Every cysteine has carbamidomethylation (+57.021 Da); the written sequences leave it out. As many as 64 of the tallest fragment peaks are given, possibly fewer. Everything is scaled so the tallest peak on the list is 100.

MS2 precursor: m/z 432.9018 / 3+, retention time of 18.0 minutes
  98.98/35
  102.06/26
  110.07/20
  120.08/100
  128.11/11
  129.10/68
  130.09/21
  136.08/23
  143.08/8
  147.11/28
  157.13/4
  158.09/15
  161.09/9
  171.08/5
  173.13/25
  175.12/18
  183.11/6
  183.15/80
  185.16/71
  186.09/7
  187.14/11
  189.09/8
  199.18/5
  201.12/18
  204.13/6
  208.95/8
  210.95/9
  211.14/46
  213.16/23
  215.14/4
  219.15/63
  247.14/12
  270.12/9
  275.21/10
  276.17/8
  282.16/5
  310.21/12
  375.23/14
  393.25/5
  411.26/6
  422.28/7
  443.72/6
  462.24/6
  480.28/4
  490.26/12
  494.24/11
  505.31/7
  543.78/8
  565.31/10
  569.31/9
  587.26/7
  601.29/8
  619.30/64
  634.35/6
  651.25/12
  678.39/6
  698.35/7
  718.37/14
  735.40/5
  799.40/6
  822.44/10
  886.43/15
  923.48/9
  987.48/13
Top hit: PLVTSTEM[Oxidation]FKK - near certain
Modifications: oxidation on M8
Formula: C58H97N13O18S
Share of listed intensity explained: 47%
Cleavages seen: 9 of 10
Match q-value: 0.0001
From protein: Fructose-bisphosphate aldolase (Cthe_0349, A3DCA8)
Location: 2-12
Organism: Acetivibrio thermocellus
Residues the ladder does not order: P1-L2
Fragment assignments: 102.06: imm. E, 120.08: imm. F, 129.10: y1-H2O, 130.09: y1-NH3, 147.11: y1, 183.15: a2, 211.14: b2, 275.21: y2, 310.21: b3, 393.25: b4-H2O, 411.26: b4, 422.28: y3, 443.72: y7++, 462.24: y8-CH4SO++, 480.28: b5-H2O, 494.24: y8++, 505.31: y4-CH4SO, 543.78: y9++, 569.31: y4, 634.35: y5-CH4SO, 698.35: y5, 735.40: y6-CH4SO, 799.40: y6, 822.44: y7-CH4SO, 886.43: y7, 923.48: y8-CH4SO, 987.48: y8
Apparently also in the isolation window: FVEDVTR [z=2] - 175.12: y1, 247.14: b2, 375.23: y3, 490.26: y4, 619.30: y5, 718.37: y6

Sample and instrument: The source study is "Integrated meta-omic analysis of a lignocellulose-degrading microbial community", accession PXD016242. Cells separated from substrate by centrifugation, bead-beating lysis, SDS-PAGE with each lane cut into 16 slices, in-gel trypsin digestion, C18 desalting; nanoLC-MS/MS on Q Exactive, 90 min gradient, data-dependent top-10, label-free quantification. Conditions of this sample: organism: SEM1b microbial consortium (Ruminiclostridium thermocellum, Coprothermobacter proteolyticus, Methanothermobacter thermautotrophicus and others); material: cells from culture; medium: spruce cellulose medium; time: 23 h. Digested with trypsin. Spectra were recorded on Q Exactive using HCD fragmentation.